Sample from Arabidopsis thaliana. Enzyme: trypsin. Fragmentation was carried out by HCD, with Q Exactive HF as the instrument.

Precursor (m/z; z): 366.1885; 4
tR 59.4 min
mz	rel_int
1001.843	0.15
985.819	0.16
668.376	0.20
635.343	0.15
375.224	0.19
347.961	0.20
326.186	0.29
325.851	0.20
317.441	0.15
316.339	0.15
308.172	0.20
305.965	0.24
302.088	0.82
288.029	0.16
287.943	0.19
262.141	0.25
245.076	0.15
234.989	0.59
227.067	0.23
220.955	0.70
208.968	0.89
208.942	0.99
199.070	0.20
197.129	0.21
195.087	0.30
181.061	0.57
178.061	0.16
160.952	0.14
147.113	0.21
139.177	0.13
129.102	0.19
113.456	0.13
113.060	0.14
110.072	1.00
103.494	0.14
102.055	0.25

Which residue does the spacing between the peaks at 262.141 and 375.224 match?
Here the gap is 113.083, a match for leucine or isoleucine (L/I) with its residue mass of 113.084.

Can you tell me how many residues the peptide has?
Residues: 13.

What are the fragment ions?
147.113 = y1; 262.141 = y2; 375.224 = y3; 668.376 = y6; 325.851 = y9 3+; 245.076 = b2; 129.102 = y1-H2O; 227.067 = b2-H2O; 102.055 = a1; 308.172 = internal LGH; 110.072 = Imm-H

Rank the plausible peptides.
EDELGHIGVHLDK
Match confidence: confident

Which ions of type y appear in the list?
y1, y2, y3, y6 and y9.